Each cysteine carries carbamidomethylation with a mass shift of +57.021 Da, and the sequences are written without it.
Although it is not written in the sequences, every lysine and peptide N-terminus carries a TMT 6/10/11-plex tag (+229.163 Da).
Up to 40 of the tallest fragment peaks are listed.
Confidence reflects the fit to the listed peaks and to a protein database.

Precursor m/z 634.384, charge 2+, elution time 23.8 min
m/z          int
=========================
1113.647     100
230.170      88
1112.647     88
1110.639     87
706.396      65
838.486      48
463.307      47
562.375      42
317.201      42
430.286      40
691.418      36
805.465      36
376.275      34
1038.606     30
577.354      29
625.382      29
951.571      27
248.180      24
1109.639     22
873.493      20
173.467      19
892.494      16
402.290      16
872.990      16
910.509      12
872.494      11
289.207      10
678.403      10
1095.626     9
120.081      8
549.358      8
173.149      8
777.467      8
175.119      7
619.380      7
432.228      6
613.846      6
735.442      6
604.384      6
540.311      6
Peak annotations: 376.28 (y1+) | 463.31 (y2+) | 562.38 (y3+) | 691.42 (y4+) | 838.49 (y5+) | 951.57 (y6+) | 317.20 (b1+) | 430.29 (b2+) | 577.35 (b3+) | 706.40 (b4+) | 805.47 (b5+) | 892.49 (b6+) | 289.21 (a1+) | 402.29 (a2+) | 549.36 (a3+) | 678.40 (a4+) | 777.47 (a5+) | 625.38 (precursor-H2O++) | 120.08 (immonium F) | 230.17 (whole tag)
Peptide candidates:
1) SLFEVSK (prob. 99%)
Modifications: only the fixed ones; Calculated mass: 1266.7589 Da; Matched intensity: 57%; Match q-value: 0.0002; Taxon: Chaetomium thermophilum; Neutral mass: 1266.753 Da

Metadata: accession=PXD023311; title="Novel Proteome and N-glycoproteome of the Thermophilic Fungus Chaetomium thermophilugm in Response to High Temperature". This one is from Thermochaetoides thermophila. Conditions of this sample: strain: CGMCC 3.17990; material: mycelium; medium: CCM medium; time: 3 days growth; temperature: 30, 50 and 55 °C mixed in one TMT set; fraction: 14. The proteins underwent trypsin digestion. Fragmentation was carried out by HCD, with Q Exactive Plus as the instrument.